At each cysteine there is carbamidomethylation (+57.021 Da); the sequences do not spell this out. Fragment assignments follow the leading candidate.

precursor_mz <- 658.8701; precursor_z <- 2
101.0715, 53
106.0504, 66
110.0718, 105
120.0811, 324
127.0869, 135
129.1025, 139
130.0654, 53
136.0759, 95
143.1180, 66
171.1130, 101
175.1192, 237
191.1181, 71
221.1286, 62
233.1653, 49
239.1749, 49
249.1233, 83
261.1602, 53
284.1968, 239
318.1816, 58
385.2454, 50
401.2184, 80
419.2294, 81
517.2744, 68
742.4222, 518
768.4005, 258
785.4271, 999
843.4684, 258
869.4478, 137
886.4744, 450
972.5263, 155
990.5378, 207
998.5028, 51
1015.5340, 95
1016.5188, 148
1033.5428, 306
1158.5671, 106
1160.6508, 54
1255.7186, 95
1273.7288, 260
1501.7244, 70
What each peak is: 785.4271 = y6, 886.4744 = y7, 120.0811 = F immonium, 1033.5428 = y8, 768.4005 = y6-NH3, 284.1968 = b3, 175.1192 = y1, 1016.5188 = y8-NH3, 869.4478 = y7-NH3, 171.1130 = b2, 1015.5340 = y8-H2O, 249.1233 = int(FT), 419.2294 = int(GIFT), 517.2744 = y4, 143.1180 = a2, 221.1286 = int(FT-CO), 318.1816 = int(GIF), 101.0715 = Q immonium, 261.1602 = int(IF), 233.1653 = int(IF-CO)
Likeliest peptide: LGIFTPK(carb)QVDR
Estimated probability: 85%
Chemical formula: C59H97N17O17 | Theoretical neutral mass: 1315.7248 Da | Precursor mass error: +0.6 ppm | Backbone bonds with an ion: 6 of 10 | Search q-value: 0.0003 | Measured neutral mass: 1315.726 Da

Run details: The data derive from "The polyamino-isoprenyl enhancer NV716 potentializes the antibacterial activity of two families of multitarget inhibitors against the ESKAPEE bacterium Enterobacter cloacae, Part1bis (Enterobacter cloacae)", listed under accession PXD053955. organism=Enterobacter cloacae. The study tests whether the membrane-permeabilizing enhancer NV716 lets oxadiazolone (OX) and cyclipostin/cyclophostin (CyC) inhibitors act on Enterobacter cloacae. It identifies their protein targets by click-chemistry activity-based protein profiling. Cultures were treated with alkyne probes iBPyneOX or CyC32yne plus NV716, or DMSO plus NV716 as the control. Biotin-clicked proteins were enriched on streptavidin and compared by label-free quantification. Recorded for this sample: strain: ATCC 23355; material: cell lysate; extract: streptavidin enrichment of click-labelled proteins. The sample was digested using trypsin. The instrument was Q Exactive Plus. The software merged each recognised isotope cluster into one peak at charge 1.